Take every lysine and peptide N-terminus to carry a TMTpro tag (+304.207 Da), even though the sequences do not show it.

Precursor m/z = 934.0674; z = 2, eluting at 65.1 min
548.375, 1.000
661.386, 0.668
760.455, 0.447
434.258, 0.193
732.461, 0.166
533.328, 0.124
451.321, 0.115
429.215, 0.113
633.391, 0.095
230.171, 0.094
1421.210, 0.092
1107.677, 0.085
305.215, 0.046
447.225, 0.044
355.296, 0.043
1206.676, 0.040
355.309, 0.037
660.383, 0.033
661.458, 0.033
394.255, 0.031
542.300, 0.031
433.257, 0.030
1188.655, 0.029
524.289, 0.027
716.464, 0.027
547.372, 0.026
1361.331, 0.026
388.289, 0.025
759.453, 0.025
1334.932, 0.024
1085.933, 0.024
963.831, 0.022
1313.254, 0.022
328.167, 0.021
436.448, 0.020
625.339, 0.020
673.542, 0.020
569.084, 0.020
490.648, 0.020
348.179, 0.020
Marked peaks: y1 451.32, y2 548.38, y3 661.46, y7 1107.68, b1 434.26, b2 533.33, b3 661.39, b4 760.46, b8 1206.68, b8-H2O 1188.66, a3 633.39, a4 732.46, int PTFT 447.23, whole tag 305.22
Candidate: EVQVPTFTIPK, 0.99
Formula: C75[13C]14H145N15[15N]4O23; Monoisotopic mass: 1866.1112 Da; Intensity explained: 78%; Bond coverage: 7 of 10; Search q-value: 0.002; Protein's organism: Mus musculus; Neutral mass: 1866.120 Da; Order not fixed by the main ion series: P5-T8

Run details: Organism: Mus musculus. The study examines how protein solubility (the insoluble proteome) changes in mouse white adipose tissue with aging. Soluble and insoluble tissue fractions were labeled with 18-plex TMT, pooled into one mix, and analyzed as a series of basic pH reverse phase fractions. Sample details: run type: fraction series; material: white adipose tissue; fraction: basic pH reverse phase fraction 40. Proteins were cut into peptides with trypsin. Instrument = Q Exactive HF; fragmentation = HCD.